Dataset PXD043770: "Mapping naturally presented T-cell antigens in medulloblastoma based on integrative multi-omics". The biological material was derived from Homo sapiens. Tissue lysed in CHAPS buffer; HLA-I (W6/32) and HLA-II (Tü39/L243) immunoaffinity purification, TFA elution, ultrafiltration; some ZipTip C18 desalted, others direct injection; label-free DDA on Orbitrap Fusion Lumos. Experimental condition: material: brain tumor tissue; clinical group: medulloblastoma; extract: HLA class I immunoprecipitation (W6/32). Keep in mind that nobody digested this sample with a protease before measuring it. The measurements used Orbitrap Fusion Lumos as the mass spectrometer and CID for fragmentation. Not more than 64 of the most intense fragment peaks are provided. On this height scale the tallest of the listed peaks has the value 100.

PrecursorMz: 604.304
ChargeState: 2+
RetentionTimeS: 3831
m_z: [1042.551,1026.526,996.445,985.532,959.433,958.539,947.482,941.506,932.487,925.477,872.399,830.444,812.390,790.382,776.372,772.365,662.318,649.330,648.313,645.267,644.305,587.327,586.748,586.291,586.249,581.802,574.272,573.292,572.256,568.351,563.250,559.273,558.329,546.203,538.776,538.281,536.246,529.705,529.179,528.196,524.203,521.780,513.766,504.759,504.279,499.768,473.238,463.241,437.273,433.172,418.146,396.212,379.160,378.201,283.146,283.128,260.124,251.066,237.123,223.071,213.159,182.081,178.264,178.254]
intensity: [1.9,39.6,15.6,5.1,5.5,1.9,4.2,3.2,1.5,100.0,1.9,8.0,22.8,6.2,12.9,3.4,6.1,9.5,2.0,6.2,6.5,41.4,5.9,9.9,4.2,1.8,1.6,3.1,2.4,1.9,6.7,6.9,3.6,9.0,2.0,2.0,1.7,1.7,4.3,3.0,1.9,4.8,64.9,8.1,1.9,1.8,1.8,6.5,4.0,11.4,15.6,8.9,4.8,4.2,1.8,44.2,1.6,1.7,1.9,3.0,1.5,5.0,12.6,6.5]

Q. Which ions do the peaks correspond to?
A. {"182.081": "y1", "283.128": "y2", "396.212": "y3", "559.273": "y4", "536.246": "b4", "649.330": "b5", "812.390": "b6", "925.477": "b7", "463.241": "b7²⁺", "1026.526": "b8", "513.766": "b8²⁺", "378.201": "y3-H2O", "504.759": "b8-H2O²⁺"}

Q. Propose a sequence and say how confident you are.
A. RTYDLYITY (confidence 0.99)

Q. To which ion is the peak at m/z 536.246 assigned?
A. That's b4 at m/z 536.246, in other words the first 4 residues (RTYD), charge 1+.

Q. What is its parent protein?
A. Ubiquitin-like-conjugating enzyme ATG3 (ATG3, Q9NT62), residues 198 to 206.

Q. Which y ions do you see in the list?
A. y1, y2, y3 and y4.

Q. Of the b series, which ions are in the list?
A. b4, b5, b6, b7 and b8.